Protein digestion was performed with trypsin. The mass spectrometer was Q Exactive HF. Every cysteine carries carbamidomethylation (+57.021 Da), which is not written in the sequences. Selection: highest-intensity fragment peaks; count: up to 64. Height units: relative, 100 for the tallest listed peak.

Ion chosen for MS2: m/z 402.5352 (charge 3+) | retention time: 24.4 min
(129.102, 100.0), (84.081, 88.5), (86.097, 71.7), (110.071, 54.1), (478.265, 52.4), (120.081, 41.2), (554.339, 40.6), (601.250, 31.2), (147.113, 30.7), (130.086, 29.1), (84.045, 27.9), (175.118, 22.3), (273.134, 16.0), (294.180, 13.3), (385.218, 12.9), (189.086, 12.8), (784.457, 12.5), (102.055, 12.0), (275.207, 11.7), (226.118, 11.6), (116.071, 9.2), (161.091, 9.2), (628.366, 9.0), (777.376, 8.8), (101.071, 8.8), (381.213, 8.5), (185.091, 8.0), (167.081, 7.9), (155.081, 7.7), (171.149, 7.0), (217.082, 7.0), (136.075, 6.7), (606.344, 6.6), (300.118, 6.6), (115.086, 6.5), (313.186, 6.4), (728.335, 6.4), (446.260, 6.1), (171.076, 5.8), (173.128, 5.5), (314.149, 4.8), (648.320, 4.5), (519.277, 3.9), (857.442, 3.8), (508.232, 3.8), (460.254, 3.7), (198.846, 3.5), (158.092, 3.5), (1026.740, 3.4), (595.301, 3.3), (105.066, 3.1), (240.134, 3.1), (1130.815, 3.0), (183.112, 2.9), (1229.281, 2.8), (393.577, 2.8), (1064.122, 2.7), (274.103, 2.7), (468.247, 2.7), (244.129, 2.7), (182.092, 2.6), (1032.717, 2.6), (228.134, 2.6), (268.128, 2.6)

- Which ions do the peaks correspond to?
  147.113: y_1+, 294.180: y_2+, 381.213: y_3+, 478.265: y_4+, 777.376: y_7+, 728.335: b_6+, 129.102: y_1-H2O+, 130.086: y_1-NH3+, 460.254: y_4-H2O+, 595.301: b_5-H2O+, 273.134: a_2+, 300.118: int. PSD, 313.186: int. KPS, 84.081: imm(K-NH3), 110.071: imm(H), 120.081: imm(F), 136.075: imm(Y)

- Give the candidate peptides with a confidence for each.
  HYKPSDPSFK [near certain]